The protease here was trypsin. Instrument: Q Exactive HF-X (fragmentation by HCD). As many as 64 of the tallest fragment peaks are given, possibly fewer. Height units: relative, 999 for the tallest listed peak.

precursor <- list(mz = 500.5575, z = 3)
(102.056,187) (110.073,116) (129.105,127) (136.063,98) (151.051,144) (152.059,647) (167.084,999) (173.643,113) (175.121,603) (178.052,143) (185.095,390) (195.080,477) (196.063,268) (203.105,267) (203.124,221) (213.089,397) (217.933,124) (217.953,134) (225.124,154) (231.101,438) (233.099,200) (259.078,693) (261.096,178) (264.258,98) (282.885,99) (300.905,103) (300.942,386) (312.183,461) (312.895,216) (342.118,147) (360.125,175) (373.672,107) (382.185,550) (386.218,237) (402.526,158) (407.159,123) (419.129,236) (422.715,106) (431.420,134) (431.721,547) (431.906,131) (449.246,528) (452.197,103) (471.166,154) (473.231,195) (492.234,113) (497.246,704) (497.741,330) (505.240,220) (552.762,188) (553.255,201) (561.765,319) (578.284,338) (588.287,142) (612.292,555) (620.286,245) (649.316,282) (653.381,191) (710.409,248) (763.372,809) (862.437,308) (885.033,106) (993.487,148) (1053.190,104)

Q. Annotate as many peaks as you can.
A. {"175.121": "y1 +R", "312.183": "y2 +H", "449.246": "y3 +H", "225.124": "y3(2+)", "578.284": "y4 +E", "649.316": "y5 +A", "763.372": "y6 +N", "382.185": "y6(2+)", "862.437": "y7 +V", "431.721": "y7(2+)", "993.487": "y8 +M", "497.246": "y8(2+)", "561.765": "y9(2+) +E", "612.292": "y10(2+) +T", "373.672": "y6-17(2+)", "422.715": "y7-18(2+)", "552.762": "y9-18(2+)", "553.255": "y9-17(2+)", "213.089": "b2-64", "259.078": "b2-18", "360.125": "b3-18", "102.056": "a1", "203.105": "int TE-28", "231.101": "int TE", "233.099": "int EM-28", "261.096": "int EM", "452.197": "int NAEH", "110.073": "immonium H"}

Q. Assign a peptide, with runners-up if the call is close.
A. EM(+15.99)TEMVNAEHHR [very high, 99%]

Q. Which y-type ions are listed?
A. y1, y2, y3, y4, y5, y6, y7, y8, y9 and y10.

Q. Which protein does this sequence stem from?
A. DAK2 domain-containing protein (MX635_04360, A0AAW8R741, Carnobacterium divergens), residues 219 to 230 (other genes whose proteins hold it: 1).

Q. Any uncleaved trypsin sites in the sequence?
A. None were missed.

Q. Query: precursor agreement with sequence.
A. Computed m/z 500.5504, giving +14.2 ppm error.